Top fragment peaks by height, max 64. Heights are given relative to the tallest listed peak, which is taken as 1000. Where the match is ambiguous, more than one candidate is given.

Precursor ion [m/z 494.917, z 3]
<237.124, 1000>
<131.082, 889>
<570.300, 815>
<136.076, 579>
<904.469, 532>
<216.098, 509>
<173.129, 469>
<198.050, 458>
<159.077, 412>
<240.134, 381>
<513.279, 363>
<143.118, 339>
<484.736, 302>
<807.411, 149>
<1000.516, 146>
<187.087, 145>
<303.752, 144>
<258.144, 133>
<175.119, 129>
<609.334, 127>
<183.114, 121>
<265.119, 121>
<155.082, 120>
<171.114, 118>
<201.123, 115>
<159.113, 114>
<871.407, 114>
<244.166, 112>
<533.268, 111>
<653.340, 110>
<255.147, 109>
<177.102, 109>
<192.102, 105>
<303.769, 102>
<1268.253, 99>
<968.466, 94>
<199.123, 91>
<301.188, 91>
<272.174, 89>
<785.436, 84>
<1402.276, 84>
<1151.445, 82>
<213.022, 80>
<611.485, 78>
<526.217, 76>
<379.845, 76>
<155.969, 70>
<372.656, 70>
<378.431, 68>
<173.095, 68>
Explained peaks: 175.119 is y1 +R | 272.174 is y2 +P | 513.279 is y5 +PSG | 570.300 is y6 +G | 871.407 is y9 +GPM[+15.9949] | 968.466 is y10 +P | 484.736 is y10++ | 159.077 is b2 +SA | 216.098 is b3 +G | 255.147 is y2-NH3 | 653.340 is y7-CH4SO | 807.411 is y9-CH4SO | 904.469 is y10-CH4SO | 131.082 is a2 | 240.134 is internal-GIS-H2O | 258.144 is internal-GIS
Likeliest peptide: SAGISVPGPM[+15.9949]GPSGPR (almost certain)
Monoisotopic mass: 1481.7297 Da; Matched intensity: 47%; Backbone bonds with an ion: 8 of 15; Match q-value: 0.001; Neutral mass: 1481.729 Da

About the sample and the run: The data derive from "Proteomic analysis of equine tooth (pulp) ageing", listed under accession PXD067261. The sample is from Equus caballus. The sample: material: dental pulp of cheek tooth; extract: guanidine hydrochloride extract. Cleaved with trypsin. Instrument for these spectra: Q Exactive HF.